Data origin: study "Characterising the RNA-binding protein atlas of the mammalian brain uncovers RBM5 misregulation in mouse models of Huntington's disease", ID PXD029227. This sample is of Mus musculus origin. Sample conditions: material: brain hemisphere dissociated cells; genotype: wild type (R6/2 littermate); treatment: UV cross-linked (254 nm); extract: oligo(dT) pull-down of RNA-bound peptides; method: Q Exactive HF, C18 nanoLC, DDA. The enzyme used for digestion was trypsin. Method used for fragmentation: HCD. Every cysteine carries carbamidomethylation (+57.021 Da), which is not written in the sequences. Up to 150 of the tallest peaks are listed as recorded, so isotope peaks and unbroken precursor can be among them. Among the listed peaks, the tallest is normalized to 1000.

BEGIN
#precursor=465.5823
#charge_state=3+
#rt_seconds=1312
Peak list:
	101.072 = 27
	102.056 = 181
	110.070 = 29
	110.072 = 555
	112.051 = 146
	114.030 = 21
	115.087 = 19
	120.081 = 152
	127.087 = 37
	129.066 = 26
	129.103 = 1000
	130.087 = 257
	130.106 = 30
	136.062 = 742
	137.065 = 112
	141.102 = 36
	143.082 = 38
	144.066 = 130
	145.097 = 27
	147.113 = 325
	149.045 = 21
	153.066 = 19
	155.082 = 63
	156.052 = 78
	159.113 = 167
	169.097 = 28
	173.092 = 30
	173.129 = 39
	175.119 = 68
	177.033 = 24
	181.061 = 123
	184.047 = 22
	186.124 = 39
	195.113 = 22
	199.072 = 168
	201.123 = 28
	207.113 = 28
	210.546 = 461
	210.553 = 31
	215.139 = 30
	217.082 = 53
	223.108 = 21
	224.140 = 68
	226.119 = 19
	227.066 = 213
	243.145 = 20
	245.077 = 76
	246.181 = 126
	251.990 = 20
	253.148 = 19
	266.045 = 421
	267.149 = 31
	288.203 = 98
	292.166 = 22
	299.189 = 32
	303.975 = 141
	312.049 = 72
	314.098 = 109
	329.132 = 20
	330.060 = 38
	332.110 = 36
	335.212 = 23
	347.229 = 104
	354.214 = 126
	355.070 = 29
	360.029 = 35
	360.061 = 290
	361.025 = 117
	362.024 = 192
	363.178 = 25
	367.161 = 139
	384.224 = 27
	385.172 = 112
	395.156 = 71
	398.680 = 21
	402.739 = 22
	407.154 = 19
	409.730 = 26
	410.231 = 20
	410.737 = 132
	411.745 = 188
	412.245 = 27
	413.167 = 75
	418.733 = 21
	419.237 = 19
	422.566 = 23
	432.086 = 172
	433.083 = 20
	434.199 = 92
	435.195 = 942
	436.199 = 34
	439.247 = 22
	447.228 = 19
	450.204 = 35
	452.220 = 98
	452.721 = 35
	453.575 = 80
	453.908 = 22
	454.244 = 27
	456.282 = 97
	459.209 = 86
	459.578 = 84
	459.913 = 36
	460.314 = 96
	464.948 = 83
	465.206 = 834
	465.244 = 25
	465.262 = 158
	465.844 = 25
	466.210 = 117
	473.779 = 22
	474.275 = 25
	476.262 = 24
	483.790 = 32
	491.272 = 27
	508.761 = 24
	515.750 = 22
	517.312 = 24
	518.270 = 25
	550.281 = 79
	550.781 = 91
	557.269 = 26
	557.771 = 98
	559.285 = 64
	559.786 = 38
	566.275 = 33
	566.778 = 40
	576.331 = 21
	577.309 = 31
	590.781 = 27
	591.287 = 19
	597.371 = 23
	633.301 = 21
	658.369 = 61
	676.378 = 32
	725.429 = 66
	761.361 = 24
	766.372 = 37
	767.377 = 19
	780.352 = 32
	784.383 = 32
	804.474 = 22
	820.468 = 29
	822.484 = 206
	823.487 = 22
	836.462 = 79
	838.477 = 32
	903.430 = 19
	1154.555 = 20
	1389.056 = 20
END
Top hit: EDSQIPGAHLTVK (confident)
Modified residues: none; Formula: C60H99N17O21; Precursor error: +3.5 ppm; Matched intensity: 32%; Species: Mus musculus; Stretches of unproven order: Q4-I5, G7-A8
Ion assignments: Imm-Q = 101.072, a1 = 102.056, Imm-H = 110.072, y1-18 = 129.103, y1-17 = 130.087, y1-18 isotope = 130.106, y1 = 147.113, a2 = 217.082, internal-PGA = 226.119, b2-18 = 227.066, b2 = 245.077, y2 = 246.181, y5^2+ = 299.189, b3-18 = 314.098, b3 = 332.110, y3 = 347.229, y7-18^2+ = 354.214, internal-PGAH = 363.178, y11^3+ = 384.224, y8-18^2+ = 402.739, y8^2+ = 411.745, y8^2+ isotope = 412.245, y12^3+ = 422.566, b9-18^2+ = 459.209, prec-18^3+ = 459.578, prec-18^3+ isotope = 459.913, y4 = 460.314, internal-PGAHL = 476.262, b10-18^2+ = 515.750, b11-18^2+ = 566.275, b11-18^2+ isotope = 566.778, internal-PGAHLT = 577.309, y5 = 597.371, y7 = 725.429, b8-18 = 780.352, y8-18 = 804.474, y8 = 822.484, y8 isotope = 823.487